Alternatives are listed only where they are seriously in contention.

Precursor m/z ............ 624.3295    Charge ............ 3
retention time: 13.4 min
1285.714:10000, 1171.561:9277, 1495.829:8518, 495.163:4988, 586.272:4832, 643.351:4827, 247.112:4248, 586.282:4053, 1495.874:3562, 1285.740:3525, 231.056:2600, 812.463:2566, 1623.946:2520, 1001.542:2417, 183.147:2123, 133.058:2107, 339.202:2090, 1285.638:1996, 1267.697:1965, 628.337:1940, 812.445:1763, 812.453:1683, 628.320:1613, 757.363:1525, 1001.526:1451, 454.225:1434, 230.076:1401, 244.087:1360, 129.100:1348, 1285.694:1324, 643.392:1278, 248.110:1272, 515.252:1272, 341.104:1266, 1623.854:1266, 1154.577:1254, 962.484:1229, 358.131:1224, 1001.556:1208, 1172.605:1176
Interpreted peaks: 133.058: y1+ +N; 586.282: y5+; 515.252: b5+; 628.337: b6+ +L; 757.363: b7+ +E; 1172.605: b11+; 1285.694: b12+ +L; 643.351: b12++; 1495.829: b14+ +PI; 1623.854: b15+ +Q; 812.453: b15++; 230.076: y2-H2O+; 231.056: y2-NH3+; 358.131: y3-H2O+; 1154.577: b11-H2O+; 1267.697: b12-H2O+; 339.202: internal PIQ; 454.225: internal PIQD
Shortlist:
* KPSSDLETSKVLPIQDN - 0.99
Chemical formula: C80H135N21O30
Precursor error: -0.9 ppm
Intensity explained: 39%
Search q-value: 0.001
From protein: Protein FAM114A2 (FAM114A2, Q9NRY5)
Organism: Homo sapiens
Precursor neutral mass: 1869.967 Da
Order not shown by the fragments: K1-D5, T8-V11, P13-I14

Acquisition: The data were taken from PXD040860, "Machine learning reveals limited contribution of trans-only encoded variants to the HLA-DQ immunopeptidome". The biological material was derived from Homo sapiens. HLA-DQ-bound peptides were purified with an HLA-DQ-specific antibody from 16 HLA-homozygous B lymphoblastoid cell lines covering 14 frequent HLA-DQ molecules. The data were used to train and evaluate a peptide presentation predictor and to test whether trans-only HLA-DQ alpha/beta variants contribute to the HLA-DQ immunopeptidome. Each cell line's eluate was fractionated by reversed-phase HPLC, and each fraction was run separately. The sample: run type: fraction series; strain: IHW09060; material: HLA-homozygous B lymphoblastoid cells; medium: RPMI with 15% fetal bovine serum and sodium pyruvate; extract: HLA-DQ-bound peptides (SPVL3 antibody affinity eluate); fraction: RP-HPLC fraction 19. Undigested sample; no protease applied. MS used: TripleTOF 5600.